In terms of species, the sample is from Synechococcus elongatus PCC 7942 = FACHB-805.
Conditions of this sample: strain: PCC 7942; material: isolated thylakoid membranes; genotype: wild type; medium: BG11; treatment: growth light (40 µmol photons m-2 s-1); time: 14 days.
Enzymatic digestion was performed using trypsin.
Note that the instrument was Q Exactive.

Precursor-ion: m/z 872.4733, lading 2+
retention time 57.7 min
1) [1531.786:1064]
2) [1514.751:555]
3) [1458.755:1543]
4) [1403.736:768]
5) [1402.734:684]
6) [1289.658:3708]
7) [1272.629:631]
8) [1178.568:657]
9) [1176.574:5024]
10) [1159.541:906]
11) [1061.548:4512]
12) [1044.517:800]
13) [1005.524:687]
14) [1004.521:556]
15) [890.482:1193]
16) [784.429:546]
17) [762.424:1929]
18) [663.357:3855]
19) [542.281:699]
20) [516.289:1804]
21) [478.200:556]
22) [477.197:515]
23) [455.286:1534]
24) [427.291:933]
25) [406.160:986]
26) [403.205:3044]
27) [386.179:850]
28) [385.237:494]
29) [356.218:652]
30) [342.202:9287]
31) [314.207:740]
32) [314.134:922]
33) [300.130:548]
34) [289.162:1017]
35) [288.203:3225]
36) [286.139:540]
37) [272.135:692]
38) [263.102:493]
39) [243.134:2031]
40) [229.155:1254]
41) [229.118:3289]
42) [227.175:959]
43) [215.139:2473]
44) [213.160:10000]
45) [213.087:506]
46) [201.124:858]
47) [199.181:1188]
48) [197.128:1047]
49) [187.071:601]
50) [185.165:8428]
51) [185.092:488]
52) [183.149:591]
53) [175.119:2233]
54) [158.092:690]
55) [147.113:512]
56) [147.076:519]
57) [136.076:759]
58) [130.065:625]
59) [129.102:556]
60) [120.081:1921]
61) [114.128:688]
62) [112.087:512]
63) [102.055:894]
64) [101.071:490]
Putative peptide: IVEILDGNQVFINNR (prob. 0.99)
Modified residues: none; Formula: C77H126N22O24; Theoretical neutral mass: 1742.9315 Da; Backbone bonds with an ion: 13 of 14; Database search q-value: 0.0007; Cleavage: one end was not made by the enzyme; Stretches of unproven order: I1-V2
Ions assigned:
101.071  immonium Q
102.055  immonium E
112.087  immonium R-NH3
120.081  immonium F
158.092  y1-NH3
175.119  y1
185.165  a2
199.181  internal IL-CO
201.124  internal VE-CO
213.160  b2
215.139  internal EI-CO
227.175  internal IL
229.118  internal VE
243.134  internal EI
272.135  y2-NH3
286.139  internal LDG
289.162  y2
300.130  internal GNQ
314.207  a3
342.202  b3
356.218  internal EIL
386.179  y3-NH3
403.205  y3
427.291  a4
455.286  b4
516.289  y4
663.357  y5
762.424  y6
890.482  y7
1004.521  y8
1005.524  y8 isotope
1044.517  y9-NH3
1061.548  y9
1159.541  y10-NH3
1176.574  y10
1272.629  y11-NH3
1289.658  y11
1402.734  y12
1403.736  y12 isotope
1514.751  y13-NH3
1531.786  y13